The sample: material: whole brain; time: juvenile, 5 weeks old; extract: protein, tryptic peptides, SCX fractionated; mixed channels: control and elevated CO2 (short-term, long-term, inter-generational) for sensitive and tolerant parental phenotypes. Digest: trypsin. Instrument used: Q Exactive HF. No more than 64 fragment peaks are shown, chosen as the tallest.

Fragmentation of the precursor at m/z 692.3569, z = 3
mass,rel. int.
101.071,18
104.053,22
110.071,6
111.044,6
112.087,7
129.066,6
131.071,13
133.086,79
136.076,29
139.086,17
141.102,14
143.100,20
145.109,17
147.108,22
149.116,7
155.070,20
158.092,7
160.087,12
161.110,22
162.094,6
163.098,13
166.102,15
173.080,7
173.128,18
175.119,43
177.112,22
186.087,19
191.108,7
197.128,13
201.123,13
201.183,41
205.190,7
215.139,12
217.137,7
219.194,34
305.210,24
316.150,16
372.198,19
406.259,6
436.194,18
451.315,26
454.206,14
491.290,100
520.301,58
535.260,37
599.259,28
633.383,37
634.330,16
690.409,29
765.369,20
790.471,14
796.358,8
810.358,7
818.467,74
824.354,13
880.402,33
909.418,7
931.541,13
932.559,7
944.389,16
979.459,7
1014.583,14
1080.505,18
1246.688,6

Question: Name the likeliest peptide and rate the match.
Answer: [iTRAQ8plex]-TNIGQITVDMVYGGM[Oxidation]R
Estimated confidence: 99%
Alternatives: none close

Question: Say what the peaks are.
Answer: 101.07 -> imm. Q; 104.05 -> imm. M; 112.09 -> imm. R-NH3; 136.08 -> imm. Y; 158.09 -> y1-NH3; 175.12 -> y1; 305.21 -> tag ion; 316.15 -> internal-TVD; 372.20 -> y4-CH4SO; 406.26 -> b1; 436.19 -> y4; 520.30 -> b2; 535.26 -> y5-CH4SO; 599.26 -> y5; 633.38 -> b3; 634.33 -> y6-CH4SO; 690.41 -> b4; 765.37 -> y7-CH4SO; 790.47 -> a5; 818.47 -> b5; 931.54 -> b6; 944.39 -> y8; 979.46 -> y9-CH4SO; 1014.58 -> b7-H2O; 1080.51 -> y10-CH4SO; 1246.69 -> b9

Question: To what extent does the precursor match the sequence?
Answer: The calculated m/z is 692.3571, so the error is -0.3 ppm.

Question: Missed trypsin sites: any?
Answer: Count: 0.

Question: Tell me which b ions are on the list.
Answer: b1, b2, b3, b4, b5, b6 and b9.